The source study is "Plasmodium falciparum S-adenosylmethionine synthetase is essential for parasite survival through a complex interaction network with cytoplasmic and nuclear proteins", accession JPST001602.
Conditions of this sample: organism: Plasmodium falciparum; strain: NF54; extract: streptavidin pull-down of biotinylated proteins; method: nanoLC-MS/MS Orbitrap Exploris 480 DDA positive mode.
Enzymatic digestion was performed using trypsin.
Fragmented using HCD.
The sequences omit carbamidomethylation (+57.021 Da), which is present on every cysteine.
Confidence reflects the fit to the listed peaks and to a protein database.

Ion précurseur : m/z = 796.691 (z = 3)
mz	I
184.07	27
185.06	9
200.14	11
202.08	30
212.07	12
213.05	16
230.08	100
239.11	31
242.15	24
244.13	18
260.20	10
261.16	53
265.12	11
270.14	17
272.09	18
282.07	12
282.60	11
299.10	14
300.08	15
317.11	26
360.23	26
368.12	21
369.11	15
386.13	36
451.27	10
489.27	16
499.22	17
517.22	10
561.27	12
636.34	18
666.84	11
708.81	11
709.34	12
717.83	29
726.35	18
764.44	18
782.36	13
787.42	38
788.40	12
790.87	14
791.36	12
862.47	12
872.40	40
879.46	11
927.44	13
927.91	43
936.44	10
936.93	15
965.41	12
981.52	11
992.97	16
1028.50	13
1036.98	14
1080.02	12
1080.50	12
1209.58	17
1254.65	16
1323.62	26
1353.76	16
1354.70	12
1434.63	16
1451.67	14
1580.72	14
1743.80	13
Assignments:
202.08,a(2)
212.07,b(2)-H2O
213.05,b(2)-NH3
230.08,b(2)
242.15,internal LQ
244.13,y(2)-NH3
261.16,y(2)
299.10,b(3)-H2O
300.08,b(3)-NH3
317.11,b(3)
360.23,y(3)
386.13,b(4)-H2O
489.27,y(4)
499.22,b(5)-H2O
517.22,b(5)
636.34,y(5)
717.83,y(12)-NH3^2
726.35,y(12)^2
764.44,y(6)
782.36,y(13)-NH3^2
790.87,y(13)^2
872.40,y(14)^2
879.46,y(7)
927.44,y(15)-H2O^2
927.91,y(15)-NH3^2
936.44,y(15)^2
992.97,y(16)^2
1080.02,y(18)^2
1209.58,y(10)
1323.62,y(11)
1434.63,y(12)-NH3
1451.67,y(12)
1580.72,y(13)
1743.80,y(14)
Call: NDSSLQYEQNNDTDKFEVNK
Probability correct: 99%
Modified residues: none; Theoretical neutral mass: 2387.0513 Da; Explained intensity: 63%; Cleavages seen: 15 of 19; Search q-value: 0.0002; Observed mass: 2387.051 Da; Order not shown by the fragments: N1-D2, N11-T13, N19-K20